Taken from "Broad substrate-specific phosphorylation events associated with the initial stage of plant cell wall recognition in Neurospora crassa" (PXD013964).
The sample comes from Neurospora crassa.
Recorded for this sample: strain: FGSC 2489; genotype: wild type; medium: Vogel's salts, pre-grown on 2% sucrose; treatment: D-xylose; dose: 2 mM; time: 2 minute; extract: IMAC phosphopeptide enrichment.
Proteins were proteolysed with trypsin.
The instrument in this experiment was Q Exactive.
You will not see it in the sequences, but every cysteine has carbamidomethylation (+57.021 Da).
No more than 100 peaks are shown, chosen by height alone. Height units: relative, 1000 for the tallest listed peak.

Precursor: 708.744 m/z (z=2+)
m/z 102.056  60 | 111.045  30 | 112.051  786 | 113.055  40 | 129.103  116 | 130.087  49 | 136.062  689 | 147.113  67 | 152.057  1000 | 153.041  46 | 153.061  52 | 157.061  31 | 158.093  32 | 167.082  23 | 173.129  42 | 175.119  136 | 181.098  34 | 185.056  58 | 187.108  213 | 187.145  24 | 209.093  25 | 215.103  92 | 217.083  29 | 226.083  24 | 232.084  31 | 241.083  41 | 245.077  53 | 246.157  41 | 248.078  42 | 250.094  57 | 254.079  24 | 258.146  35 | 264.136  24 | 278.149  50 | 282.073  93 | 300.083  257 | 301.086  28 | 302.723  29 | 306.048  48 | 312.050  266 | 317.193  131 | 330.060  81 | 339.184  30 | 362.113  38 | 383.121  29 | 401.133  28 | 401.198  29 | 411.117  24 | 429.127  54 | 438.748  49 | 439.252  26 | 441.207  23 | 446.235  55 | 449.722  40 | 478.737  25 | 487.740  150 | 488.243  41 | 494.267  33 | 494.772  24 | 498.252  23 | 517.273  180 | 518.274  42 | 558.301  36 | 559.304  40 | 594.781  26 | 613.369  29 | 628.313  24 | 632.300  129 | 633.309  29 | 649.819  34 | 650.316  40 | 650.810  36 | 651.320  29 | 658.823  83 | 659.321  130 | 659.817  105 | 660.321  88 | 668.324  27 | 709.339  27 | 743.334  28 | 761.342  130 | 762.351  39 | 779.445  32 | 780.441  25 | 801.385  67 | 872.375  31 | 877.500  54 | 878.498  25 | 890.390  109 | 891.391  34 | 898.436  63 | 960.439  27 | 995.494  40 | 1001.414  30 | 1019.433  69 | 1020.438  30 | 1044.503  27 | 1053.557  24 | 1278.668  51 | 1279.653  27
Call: S(+79.97)DDEEEDAEAAR
Reliability: 99%
Lower-ranked matches: none
Modified residues: phosphorylation on S1
Monoisotopic mass: 1415.4726 Da
Intensity explained: 22%
Bond coverage: 9 of 11
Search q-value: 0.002
Organism: Neurospora crassa
Observed mass: 1415.473 Da
Specificity: one end was not made by the enzyme
Fragment assignments:
102.056  imm(E)
158.093  y1-NH3
175.119  y1
185.056  b2-H3PO4
246.157  y2
300.083  b3-H3PO4
301.086  b3-H3PO4 isotope
317.193  y3
429.127  b4-H3PO4
446.235  y4
517.273  y5
518.274  y5 isotope
632.300  y6
633.309  y6 isotope
743.334  y7-H2O
761.342  y7
762.351  y7 isotope
872.375  y8-H2O
890.390  y8
891.391  y8 isotope
1001.414  y9-H2O
1019.433  y9
1020.438  y9 isotope